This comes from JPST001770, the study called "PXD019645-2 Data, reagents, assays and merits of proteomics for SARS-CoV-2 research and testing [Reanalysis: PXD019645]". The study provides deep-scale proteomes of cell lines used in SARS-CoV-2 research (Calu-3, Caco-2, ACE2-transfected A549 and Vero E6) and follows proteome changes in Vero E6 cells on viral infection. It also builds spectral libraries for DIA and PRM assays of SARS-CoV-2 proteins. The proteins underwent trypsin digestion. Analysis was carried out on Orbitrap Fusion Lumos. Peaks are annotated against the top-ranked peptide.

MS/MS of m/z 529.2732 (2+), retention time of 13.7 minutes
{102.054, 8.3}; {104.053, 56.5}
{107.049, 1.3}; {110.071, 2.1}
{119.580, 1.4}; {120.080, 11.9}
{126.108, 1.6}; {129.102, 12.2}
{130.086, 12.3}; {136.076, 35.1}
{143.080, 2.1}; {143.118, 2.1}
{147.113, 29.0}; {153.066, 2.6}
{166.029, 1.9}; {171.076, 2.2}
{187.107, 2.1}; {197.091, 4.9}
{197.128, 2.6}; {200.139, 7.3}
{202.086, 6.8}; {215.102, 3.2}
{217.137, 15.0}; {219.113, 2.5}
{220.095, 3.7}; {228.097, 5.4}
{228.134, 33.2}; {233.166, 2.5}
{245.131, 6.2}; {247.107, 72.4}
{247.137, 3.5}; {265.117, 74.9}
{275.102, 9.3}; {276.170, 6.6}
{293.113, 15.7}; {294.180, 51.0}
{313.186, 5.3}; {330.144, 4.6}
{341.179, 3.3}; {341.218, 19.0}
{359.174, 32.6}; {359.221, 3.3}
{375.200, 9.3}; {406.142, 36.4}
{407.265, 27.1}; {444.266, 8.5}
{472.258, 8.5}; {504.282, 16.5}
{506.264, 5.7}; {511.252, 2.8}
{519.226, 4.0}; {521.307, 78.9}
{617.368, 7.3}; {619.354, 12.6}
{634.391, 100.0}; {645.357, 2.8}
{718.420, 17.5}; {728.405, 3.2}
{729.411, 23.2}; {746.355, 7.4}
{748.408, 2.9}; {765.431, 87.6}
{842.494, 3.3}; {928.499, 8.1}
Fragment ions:
147.113,y1
294.180,y2
407.265,y3
521.307,y4
634.391,y5
765.431,y6
928.499,y7
293.113,b2
129.102,y1-H2O
130.086,y1-NH3
276.170,y2-H2O
504.282,y4-NH3
617.368,y5-NH3
748.408,y6-NH3
275.102,b2-H2O
406.142,b3-H2O
519.226,b4-H2O
746.355,b6-H2O
102.054,a1
265.117,a2
200.139,internal LN-CO
217.137,internal ML-CO
228.134,internal LN
245.131,internal ML
341.218,internal LNL
359.174,internal MLN
375.200,internal NLF
472.258,internal MLNL
104.053,imm. M
120.080,imm. F
136.076,imm. Y
Candidate: EYMLNLFK (99%)
Modifications: none | Elemental formula: C50H76N10O13S | Error: +0.4 ppm | Bonds covered: 7 of 7 | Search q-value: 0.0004 | Precursor neutral mass: 1056.532 Da